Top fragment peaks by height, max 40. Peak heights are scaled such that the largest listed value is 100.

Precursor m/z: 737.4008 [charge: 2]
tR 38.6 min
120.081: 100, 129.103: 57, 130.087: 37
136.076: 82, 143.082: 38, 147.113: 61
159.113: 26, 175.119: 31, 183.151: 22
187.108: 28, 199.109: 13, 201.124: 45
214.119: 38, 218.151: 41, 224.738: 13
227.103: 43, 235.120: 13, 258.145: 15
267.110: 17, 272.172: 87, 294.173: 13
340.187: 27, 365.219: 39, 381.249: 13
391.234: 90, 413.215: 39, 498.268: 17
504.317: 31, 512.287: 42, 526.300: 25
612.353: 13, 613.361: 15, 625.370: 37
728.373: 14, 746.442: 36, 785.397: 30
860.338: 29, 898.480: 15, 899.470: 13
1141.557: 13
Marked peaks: imm. F = 120.081, y(1)-H2O = 129.103, y(1)-NH3 = 130.087, b(1) = 143.082, y(1) = 147.113, b(2) = 214.119, int(ELP) = 340.187, y(3) = 391.234, y(4) = 504.317, y(6) = 746.442
Possible sequences:
1. (carb)-VAEGTQVLELPFK 0.90
Modified residues: carbamylation on the N-terminus
Elemental formula: C67H108N16O21
Matched intensity: 38%
Cleavages seen: 6 of 12
Organism: Homo sapiens
Order not shown by the fragments: E3-V7, L8-E9, P11-F12

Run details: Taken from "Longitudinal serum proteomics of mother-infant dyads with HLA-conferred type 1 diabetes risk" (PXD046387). This one is from Homo sapiens. Digestion of the proteins employed trypsin. Spectra were recorded on Q Exactive HF using HCD fragmentation.